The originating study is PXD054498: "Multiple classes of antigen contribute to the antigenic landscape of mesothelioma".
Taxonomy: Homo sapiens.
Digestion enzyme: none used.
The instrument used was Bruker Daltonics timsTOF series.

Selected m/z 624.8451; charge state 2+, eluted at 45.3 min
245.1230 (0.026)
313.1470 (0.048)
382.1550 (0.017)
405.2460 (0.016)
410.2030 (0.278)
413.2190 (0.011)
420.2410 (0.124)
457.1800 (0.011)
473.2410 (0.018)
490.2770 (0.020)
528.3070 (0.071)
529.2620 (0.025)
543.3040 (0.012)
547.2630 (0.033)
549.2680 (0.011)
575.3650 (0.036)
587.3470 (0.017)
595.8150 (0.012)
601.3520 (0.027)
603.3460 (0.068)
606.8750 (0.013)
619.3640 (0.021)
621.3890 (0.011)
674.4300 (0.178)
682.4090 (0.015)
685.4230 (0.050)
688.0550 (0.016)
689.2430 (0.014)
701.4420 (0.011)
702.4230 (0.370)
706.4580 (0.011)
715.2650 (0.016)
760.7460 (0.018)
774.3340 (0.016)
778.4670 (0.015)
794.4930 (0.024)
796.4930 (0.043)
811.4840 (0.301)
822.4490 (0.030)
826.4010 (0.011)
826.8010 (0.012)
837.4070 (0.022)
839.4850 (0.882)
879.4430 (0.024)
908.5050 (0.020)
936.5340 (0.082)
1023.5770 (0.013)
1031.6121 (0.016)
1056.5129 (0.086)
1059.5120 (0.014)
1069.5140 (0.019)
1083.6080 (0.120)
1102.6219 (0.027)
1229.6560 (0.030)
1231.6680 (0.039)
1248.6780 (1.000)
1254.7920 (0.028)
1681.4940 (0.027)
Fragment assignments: {"y2 +FF": 313.1470, "y3 +P": 410.2030, "y4 +H": 547.2630, "b4": 490.2770, "b5 +I": 603.3460, "b6 +V": 702.4230, "b7 +H": 839.4850, "b7^2": 420.2410, "b8 +P": 936.5340, "b9 +F": 1083.6080, "b4-17": 473.2410, "b7-17": 822.4490, "a3": 405.2460, "a5": 575.3650, "a6": 674.4300, "a7": 811.4840, "precursor": 1248.6780, "internal-PF": 245.1230}
Interpretation: RYLGIVHPFF
Probability correct: 99%
Close rivals: none
Calculated mass: 1247.6815 Da; Precursor mass error: -4.7 ppm; Bonds covered: 6 of 9; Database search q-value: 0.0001; Organism: Homo sapiens; Neutral mass: 1247.676 Da